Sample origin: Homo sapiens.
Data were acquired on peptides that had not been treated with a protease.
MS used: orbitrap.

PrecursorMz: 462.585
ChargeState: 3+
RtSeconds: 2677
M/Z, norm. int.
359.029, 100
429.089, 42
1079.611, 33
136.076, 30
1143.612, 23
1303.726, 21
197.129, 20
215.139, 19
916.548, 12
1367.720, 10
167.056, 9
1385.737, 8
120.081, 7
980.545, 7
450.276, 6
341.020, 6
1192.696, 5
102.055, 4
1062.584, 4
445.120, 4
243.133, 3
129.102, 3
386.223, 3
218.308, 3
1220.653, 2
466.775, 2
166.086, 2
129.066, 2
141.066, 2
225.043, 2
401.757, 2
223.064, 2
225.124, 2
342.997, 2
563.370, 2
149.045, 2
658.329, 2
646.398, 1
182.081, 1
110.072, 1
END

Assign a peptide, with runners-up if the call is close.
1. ELYNRM(ox)LKRF (confidence 99%)

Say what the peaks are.
mz,ion
166.086,y1+
563.370,y4+
980.545,y7+
1143.612,y8+
243.133,b2+
1220.653,b9+
646.398,y5-CH4SO+
916.548,y7-CH4SO+
1079.611,y8-CH4SO+
1192.696,y9-CH4SO+
225.124,b2-H2O+
658.329,b5-H2O+
102.055,a1+
215.139,a2+
1385.737,precursor+
120.081,imm F
136.076,imm Y

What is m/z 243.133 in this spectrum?
The signal at m/z 243.133 is annotated b2+: the first 2 residues (EL), charge 1+.

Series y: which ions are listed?
y1, y4, y7 and y8.

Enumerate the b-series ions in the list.
b2 and b9.